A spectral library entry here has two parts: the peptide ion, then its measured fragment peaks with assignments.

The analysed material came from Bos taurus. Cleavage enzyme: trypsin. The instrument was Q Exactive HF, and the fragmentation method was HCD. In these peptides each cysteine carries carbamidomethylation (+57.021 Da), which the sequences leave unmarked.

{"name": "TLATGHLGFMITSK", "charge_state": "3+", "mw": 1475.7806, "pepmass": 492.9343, "msms": [[142.122, 5], [143.118, 6], [147.113, 22, "y(1)"], [157.133, 4], [167.092, 4], [169.134, 3], [173.092, 3], [175.119, 4], [187.144, 100, "a(2)"], [193.097, 6], [195.088, 7], [199.180, 11], [201.123, 4], [207.112, 7], [215.139, 20, "b(2)"], [221.102, 4], [226.155, 11], [234.146, 10, "y(2)"], [244.166, 58], [249.097, 10], [251.150, 4], [253.093, 5], [291.171, 4], [296.135, 3, "internal TGH"], [304.133, 7], [307.142, 8], [335.193, 12, "y(3)"], [339.177, 5], [356.160, 4], [367.172, 9, "internal ATGH"], [384.156, 5], [391.235, 7], [395.204, 3], [420.226, 5], [448.278, 4, "y(4)"], [452.261, 5], [466.251, 5], [478.266, 24], [480.257, 8], [496.251, 6], [517.278, 4, "y(9)^2"], [517.777, 7], [518.279, 7], [537.285, 4], [549.267, 5], [556.287, 3], [580.280, 3], [591.326, 7], [609.334, 5], [623.329, 3], [631.829, 13, "y(12)^2"], [632.331, 14, "y(12)^2+i"], [652.317, 5], [669.368, 4], [688.851, 5], [689.350, 6], [721.318, 10], [754.453, 6], [782.450, 10], [783.412, 21, "y(7)"], [815.394, 3], [816.382, 3], [896.489, 10, "y(8)"], [928.457, 4]]}
Confidence: 99%

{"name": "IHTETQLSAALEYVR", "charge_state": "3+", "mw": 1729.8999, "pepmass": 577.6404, "msms": [[143.118, 20], [147.112, 48], [157.134, 23], [158.391, 22], [173.129, 28], [175.119, 52, "y(1)"], [200.141, 24], [204.134, 61], [211.143, 27], [212.102, 20], [213.160, 43], [217.669, 55], [217.695, 100], [233.165, 29], [242.189, 26], [261.160, 58], [274.843, 22], [286.142, 24], [304.098, 47], [304.136, 45], [317.218, 72], [356.072, 27], [437.250, 29, "y(3)"], [566.291, 56, "y(4)"], [569.336, 39], [581.477, 23], [663.033, 25], [710.340, 30, "b(6)"], [744.424, 25], [750.423, 33, "y(6)"], [821.447, 36, "y(7)"], [908.483, 25, "y(8)"], [968.523, 25], [1423.581, 23]]}
Confidence: 99%